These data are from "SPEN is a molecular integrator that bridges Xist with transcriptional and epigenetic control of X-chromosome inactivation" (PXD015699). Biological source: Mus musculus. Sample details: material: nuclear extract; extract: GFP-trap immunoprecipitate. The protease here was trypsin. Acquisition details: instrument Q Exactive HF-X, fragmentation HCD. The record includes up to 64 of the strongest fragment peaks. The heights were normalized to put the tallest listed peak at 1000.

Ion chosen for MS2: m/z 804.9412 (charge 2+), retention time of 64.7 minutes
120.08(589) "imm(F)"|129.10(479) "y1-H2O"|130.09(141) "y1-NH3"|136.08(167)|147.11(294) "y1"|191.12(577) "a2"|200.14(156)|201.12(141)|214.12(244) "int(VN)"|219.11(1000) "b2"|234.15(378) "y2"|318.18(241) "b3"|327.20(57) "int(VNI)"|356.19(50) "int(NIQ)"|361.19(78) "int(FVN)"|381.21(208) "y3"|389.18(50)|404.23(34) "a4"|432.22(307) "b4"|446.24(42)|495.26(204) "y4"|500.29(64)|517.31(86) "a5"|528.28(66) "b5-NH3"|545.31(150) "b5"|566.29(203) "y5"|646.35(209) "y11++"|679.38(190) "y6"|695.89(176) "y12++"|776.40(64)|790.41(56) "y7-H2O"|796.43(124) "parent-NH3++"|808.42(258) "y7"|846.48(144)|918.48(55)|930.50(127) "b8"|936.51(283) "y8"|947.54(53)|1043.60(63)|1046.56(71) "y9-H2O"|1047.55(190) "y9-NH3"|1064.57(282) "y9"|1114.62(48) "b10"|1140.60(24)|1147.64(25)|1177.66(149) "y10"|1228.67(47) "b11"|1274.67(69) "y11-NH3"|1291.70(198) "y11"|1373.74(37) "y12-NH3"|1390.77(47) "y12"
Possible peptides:
  AFVNIQKELANFSK - 0.99
Modified residues: none
Chemical formula: C74H117N19O21
Intensity explained: 88%
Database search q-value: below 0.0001
Taxon: Mus musculus
Observed mass: 1607.868 Da